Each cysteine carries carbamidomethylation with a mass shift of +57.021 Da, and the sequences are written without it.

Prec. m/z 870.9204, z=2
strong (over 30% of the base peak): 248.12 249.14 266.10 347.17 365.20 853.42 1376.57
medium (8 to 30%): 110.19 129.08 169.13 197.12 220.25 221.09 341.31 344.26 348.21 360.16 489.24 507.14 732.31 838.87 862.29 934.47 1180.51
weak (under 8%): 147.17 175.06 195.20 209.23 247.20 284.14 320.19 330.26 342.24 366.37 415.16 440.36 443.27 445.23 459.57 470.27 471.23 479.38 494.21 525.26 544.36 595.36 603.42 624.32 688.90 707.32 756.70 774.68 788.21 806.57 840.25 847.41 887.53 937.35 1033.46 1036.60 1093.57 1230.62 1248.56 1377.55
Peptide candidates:
- QHVPVFVSDEM(diox)VGHK: 90%
Modified residues: dioxidation on M11 | Calculated mass: 1739.8301 Da | Precursor mass error: -2.2 ppm | Share of listed intensity explained: 60%
Matched peaks: 365.20: b3; 249.14: b2-NH3; 266.10: b2; 248.12: b2-H2O; 347.17: b3-H2O; 1376.57: y12; 934.47: y8; 110.19: imm H; 1180.51: y10; 341.31: y3; 129.08: y1-H2O; 732.31: y6; 284.14: y2; 1033.46: y9; 688.90: y12^2; 440.36: y4; 1377.55: y12 iso1; 847.41: y7; 603.42: y5; 544.36: b5-NH3; 445.23: b4-NH3; 147.17: y1; 366.37: b3 iso1

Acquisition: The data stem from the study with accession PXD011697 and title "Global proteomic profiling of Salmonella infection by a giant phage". Sampled organism(s): Salmonella phage SPN3US. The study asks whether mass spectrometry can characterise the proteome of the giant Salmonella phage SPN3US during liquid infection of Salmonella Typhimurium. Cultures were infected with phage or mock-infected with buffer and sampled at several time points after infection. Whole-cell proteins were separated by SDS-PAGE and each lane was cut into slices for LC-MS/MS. Digestion enzyme: trypsin. Spectra were acquired on Orbitrap Fusion Lumos. Low-resolution MS/MS; allow 0.5 m/z on fragment masses.